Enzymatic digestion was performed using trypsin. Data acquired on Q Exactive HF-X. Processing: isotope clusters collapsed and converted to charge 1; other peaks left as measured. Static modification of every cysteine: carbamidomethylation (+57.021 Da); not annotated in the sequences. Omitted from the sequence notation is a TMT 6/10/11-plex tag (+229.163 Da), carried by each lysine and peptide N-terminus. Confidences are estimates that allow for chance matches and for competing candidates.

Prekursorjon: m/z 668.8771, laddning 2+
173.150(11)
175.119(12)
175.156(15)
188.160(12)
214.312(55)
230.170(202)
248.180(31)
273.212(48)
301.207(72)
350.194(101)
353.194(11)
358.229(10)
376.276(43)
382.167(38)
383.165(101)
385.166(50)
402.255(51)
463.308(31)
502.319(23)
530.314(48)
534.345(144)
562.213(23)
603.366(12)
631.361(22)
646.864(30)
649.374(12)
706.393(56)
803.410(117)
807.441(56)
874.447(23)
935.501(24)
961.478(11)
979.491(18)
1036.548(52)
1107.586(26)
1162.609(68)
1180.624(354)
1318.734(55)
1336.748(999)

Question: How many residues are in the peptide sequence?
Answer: The peptide is 9 residues long.

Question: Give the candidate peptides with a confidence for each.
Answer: ATQTGDASK [0.99]

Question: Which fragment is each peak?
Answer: 230.170 cleaved tag, 273.212 a1, 301.207 b1, 376.276 y1, 402.255 b2, 463.308 y2, 502.319 a3, 530.314 b3, 534.345 y3, 603.366 a4, 631.361 b4, 649.374 y4, 706.393 y5, 803.410 b6, 807.441 y6, 874.447 b7, 935.501 y7, 961.478 b8, 1036.548 y8, 1336.748 precursor

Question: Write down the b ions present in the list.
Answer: b1, b2, b3, b4, b6, b7 and b8.